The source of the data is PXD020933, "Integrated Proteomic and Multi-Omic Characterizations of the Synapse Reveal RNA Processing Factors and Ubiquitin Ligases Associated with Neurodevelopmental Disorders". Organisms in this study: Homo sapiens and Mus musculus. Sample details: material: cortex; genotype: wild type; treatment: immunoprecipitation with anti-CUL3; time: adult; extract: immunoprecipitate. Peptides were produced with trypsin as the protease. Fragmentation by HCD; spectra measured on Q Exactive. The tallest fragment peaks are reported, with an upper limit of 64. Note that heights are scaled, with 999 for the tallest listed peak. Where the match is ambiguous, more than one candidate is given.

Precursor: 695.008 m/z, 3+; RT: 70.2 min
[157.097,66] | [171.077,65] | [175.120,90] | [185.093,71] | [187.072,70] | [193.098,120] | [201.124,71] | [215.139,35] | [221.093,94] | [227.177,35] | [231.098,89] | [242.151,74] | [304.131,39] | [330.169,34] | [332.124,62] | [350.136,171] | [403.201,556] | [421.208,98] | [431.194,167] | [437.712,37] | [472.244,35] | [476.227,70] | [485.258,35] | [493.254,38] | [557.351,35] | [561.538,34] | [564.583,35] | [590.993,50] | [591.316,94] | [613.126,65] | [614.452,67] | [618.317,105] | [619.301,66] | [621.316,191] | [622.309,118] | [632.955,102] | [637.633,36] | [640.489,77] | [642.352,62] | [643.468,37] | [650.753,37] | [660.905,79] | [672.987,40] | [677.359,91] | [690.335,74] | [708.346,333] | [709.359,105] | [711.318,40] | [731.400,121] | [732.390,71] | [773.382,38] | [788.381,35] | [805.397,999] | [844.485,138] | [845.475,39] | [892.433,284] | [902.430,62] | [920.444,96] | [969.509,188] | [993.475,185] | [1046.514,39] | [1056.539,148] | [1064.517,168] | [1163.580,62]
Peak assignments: 175.120 -> y1 +R; 493.254 -> y3 +W[+3.9949]Q; 621.316 -> y5 +GA; 708.346 -> y6 +S; 805.397 -> y7 +P; 403.201 -> y7++; 892.433 -> y8 +S; 993.475 -> y9 +T; 1064.517 -> y10 +A; 1163.580 -> y11 +V; 187.072 -> b2 +EG; 350.136 -> b3 +Y; 920.444 -> b8; 476.227 -> y3-NH3; 788.381 -> y7-NH3; 437.712 -> y8-H2O++; 1046.514 -> y10-H2O; 332.124 -> b3-H2O; 431.194 -> b4-H2O; 773.382 -> b7-H2O; 902.430 -> b8-H2O; 157.097 -> internal SP-CO; 185.093 -> internal SP; 193.098 -> internal GY-CO; 221.093 -> internal GY; 231.098 -> internal TE; 242.151 -> internal LQ; 330.169 -> internal TEV; 472.244 -> internal LQTE
Possible sequences:
#1 EGYVLQTEVATSPSGAW[+3.9949]QR	probable
Theoretical neutral mass: 2082.0018 Da | Intensity explained: 63% | Cleavages seen: 11 of 18